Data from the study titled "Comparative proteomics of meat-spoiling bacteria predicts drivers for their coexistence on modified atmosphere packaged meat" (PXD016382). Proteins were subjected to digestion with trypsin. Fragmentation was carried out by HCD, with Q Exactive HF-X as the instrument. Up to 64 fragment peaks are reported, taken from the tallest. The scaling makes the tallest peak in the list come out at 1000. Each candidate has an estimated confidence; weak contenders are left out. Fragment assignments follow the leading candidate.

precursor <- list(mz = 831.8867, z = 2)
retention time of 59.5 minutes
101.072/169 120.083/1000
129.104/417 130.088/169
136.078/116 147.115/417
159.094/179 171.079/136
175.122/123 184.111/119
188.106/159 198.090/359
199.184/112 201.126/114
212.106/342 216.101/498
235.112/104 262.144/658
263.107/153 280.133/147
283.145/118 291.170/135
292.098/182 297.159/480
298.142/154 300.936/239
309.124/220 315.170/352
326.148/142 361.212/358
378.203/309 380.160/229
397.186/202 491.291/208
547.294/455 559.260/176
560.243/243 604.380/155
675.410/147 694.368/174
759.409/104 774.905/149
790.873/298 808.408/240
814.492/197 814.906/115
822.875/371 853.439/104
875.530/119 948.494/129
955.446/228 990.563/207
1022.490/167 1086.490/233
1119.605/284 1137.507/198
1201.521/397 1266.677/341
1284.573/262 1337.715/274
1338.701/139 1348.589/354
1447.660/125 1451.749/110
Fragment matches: 147.12 (y1 +K), 262.14 (y2 +D), 361.21 (y3 +V), 547.29 (y4 +W), 694.37 (y5 +F), 808.41 (y6 +N), 955.45 (y7 +M(ox)), 1086.49 (y8 +M), 1201.52 (y9 +D), 1348.59 (y10 +F), 1447.66 (y11 +V), 216.10 (b2 +QS), 315.17 (b3 +V), 129.10 (y1-18), 130.09 (y1-17), 1022.49 (y8-64), 198.09 (b2-18), 297.16 (b3-18), 298.14 (b3-17), 559.26 (b5-18), 560.24 (b5-17), 101.07 (a1), 188.11 (a2), 822.88 (prec-18(2+)), 235.11 (int. FD-28), 263.11 (int. FD), 120.08 (immonium F), 159.09 (immonium W)
Candidate peptides: {"QSVFDMM(ox)NFWVDK": "good"}
Modifications: oxidation on M7; Elemental formula: C75H107N17O22S2; Monoisotopic mass: 1661.7218 Da; Error: +22.3 ppm; Backbone bonds with an ion: 11 of 12; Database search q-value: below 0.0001; Residues whose order the peaks leave open: Q1-S2